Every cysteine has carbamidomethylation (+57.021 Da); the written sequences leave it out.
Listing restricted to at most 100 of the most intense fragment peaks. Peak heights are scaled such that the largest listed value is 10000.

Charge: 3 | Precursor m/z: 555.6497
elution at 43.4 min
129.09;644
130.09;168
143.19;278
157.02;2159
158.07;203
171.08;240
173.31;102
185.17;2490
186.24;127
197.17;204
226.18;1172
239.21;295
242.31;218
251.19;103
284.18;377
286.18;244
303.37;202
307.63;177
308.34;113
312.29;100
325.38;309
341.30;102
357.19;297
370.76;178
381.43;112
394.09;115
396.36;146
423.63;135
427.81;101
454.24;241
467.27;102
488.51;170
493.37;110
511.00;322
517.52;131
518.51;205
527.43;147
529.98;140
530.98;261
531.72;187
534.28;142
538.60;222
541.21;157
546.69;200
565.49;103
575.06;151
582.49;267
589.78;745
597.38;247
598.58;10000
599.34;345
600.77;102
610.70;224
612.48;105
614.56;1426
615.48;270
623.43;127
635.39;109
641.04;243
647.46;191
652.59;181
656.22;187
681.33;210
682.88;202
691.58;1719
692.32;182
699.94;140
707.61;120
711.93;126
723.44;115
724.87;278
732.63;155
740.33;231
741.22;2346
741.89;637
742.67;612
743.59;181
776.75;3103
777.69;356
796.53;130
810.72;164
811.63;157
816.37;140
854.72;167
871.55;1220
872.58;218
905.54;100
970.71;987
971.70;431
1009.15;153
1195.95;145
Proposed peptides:
  IAVADPKVEQPTLQR [0.99]
Monoisotopic mass: 1663.9257 Da; Precursor mass error: +0.9 ppm; Cleavages seen: 8 of 14; Observed mass: 1663.927 Da; Order not fixed by the main ion series: A4-D5, P6-K7, E9-Q10, P11-L13, Q14-R15
Peak annotations:
157.02 y1-H2O or a2
185.17 b2
286.18 y2-NH3
303.37 y2
597.38 y5-NH3
598.58 y10++
614.56 y5
615.48 y5 13C
691.58 y12++
741.22 y13++
776.75 y14++
871.55 y7
872.58 y7 13C
970.71 y8
971.70 y8 13C

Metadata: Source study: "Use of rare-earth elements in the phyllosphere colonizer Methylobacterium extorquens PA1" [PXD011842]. Sample origin: Methylorubrum extorquens PA1. Sample details: strain: PA1; material: bacterial cells. For digestion, trypsin was used. Fragmentation: HCD; instrument: Orbitrap Fusion. Fragment masses are of low resolution, good to about 0.5 m/z.